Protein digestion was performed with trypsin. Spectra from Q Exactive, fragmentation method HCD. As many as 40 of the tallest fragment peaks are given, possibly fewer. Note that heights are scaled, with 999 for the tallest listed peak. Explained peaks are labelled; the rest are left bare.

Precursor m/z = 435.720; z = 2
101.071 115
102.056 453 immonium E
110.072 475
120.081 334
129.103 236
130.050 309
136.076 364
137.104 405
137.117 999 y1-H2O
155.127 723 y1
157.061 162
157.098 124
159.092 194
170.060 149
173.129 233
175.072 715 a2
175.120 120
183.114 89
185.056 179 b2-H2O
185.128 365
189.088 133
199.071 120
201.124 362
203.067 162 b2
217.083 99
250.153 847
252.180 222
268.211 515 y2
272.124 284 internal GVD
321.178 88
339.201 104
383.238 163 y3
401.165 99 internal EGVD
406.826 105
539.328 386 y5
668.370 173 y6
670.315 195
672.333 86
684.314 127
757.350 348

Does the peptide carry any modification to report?
Yes (a heavy SILAC label on K8).

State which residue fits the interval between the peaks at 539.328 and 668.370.
The gap is 129.042, which matches glutamate (E), residue mass 129.043.

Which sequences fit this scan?
#1 DSEGVDIK[+8.0142] [99%]

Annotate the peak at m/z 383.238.
You are looking at y3 at m/z 383.238, which corresponds to the last 3 residues (DIK), charge 1+.